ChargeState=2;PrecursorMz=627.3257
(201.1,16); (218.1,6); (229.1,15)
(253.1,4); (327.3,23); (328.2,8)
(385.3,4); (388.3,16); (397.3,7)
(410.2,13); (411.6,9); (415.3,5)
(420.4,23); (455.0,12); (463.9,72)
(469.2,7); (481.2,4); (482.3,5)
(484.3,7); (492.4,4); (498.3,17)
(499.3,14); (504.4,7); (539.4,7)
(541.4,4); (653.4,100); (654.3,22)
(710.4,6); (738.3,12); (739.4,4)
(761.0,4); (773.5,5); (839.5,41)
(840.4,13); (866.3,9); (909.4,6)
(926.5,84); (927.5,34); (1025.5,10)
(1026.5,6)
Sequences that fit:
1. DLVSWHQNVR: 99%
Molecular formula: C55H84N18O16
Calculated monoisotopic mass: 1252.6313 Da
Precursor mass error: +4.4 ppm
Bonds covered: 6 of 9
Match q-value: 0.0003
From protein: GTP pyrophosphokinase (B9G79_11015, A0A1Z3N9D2)
Species: Bdellovibrio bacteriovorus
Measured neutral mass: 1252.637 Da
Residues the ladder does not order: D1-L2, N8-R10
Peaks accounted for:
| m/z | ion |
|---|---|
| 201.1 | a2 |
| 229.1 | b2 |
| 327.3 | y5²⁺ |
| 328.2 | b3 |
| 388.3 | y3 |
| 397.3 | b4-H2O |
| 415.3 | b4 |
| 420.4 | y6²⁺ |
| 455.0 | y7-H2O²⁺ |
| 463.9 | y7²⁺ |
| 498.3 | y4-H2O |
| 504.4 | y8-H2O²⁺ |
| 653.4 | y5 |
| 654.3 | y5 M+1 |
| 710.4 | a6 |
| 738.3 | b6 |
| 739.4 | b6 M+1 |
| 839.5 | y6 |
| 840.4 | y6 M+1 |
| 866.3 | b7 |
| 909.4 | y7-NH3 |
| 926.5 | y7 |
| 927.5 | y7 M+1 |
| 1025.5 | y8 |
| 1026.5 | y8 M+1 |

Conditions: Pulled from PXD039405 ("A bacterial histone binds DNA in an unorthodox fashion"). Conditions of this sample: organism: Bdellovibrio bacteriovorus; material: cells; extract: sucrose gradient top fraction (soluble cytosolic proteins); method: LTQ Orbitrap Velos, CID, 120 min stepped gradient. Cleaved with trypsin. Dissociation method: CID. Fragment m/z values are accurate only to about 0.5.